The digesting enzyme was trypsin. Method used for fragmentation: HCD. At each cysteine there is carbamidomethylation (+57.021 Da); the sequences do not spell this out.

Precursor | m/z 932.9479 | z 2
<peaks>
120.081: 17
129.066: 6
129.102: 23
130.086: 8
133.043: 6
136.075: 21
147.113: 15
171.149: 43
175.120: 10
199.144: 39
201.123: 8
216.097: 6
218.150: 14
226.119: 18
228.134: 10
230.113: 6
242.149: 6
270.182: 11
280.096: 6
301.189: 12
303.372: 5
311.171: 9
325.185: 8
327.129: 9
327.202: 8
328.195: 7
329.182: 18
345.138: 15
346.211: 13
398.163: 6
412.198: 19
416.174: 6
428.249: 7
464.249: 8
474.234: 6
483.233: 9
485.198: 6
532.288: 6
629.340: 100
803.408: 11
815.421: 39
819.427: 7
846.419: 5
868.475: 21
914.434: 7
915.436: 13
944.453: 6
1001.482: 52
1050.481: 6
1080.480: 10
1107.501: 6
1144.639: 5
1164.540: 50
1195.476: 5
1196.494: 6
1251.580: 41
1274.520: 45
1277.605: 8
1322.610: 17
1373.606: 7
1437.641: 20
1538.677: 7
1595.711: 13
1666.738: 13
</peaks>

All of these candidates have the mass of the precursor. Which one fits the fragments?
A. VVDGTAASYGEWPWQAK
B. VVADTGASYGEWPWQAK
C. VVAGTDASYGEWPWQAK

The answer is C.

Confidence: 99%
Marked peaks:
int(AG)	129.066
y1-18	129.102
y1-17	130.086
immonium Y	136.075
y1	147.113
a2	171.149
b2	199.144
y2-17	201.123
y2	218.150
int(VAG)	228.134
int(AGT)	230.113
b3	270.182
b4	327.202
y3-18	328.195
y3-17	329.182
int(AGTD)	345.138
y3	346.211
int(PWQ)	412.198
b5	428.249
int(PWQA)	483.233
y4	532.288
y5	629.340
y6	815.421
y7	944.453
y8	1001.482
b11	1050.481
y9	1164.540
y10	1251.580
y11	1322.610
y12	1437.641
y13	1538.677
y14	1595.711
y15	1666.738